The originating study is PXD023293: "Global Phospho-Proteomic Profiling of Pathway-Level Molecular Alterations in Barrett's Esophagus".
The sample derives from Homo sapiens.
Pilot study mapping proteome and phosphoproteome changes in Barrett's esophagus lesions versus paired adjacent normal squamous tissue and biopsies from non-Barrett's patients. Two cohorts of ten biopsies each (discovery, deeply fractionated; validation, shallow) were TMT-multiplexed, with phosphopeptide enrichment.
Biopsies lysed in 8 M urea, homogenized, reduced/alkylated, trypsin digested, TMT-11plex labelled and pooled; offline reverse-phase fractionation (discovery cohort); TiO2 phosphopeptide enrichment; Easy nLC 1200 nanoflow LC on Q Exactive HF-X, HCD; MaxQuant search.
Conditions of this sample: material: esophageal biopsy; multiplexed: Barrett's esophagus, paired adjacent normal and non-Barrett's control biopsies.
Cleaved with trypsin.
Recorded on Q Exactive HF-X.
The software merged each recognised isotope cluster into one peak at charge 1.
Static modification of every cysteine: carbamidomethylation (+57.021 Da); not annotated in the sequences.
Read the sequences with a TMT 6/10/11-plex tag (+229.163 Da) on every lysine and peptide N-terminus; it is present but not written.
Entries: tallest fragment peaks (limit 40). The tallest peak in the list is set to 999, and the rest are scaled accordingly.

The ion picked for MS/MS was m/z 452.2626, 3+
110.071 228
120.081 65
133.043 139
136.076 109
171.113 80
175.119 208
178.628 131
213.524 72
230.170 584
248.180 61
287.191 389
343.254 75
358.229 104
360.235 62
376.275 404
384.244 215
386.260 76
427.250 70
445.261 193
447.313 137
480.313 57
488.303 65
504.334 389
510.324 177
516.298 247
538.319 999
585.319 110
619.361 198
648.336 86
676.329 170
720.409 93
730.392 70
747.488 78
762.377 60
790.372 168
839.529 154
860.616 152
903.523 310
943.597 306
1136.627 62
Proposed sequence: GPPGPTDGAK, probability 99%
Elemental formula: C54[13C]8H101N13[15N]2O18; Bond coverage: 8 of 9; From protein: Transforming acidic coiled-coil-containing protein 2 (TACC2, O95359); Residues: 545-554; Organism: Homo sapiens; Measured neutral mass: 1353.766 Da; Order taken from the database: P3-G4
What each peak is:
y1 +K: 376.28
y2 +A: 447.31
y3 +G: 504.33
y4 +D: 619.36
y5 +T: 720.41
b1 +G: 287.19
b2 +P: 384.24
b4 +PG: 538.32
a4: 510.32
tag ion: 230.17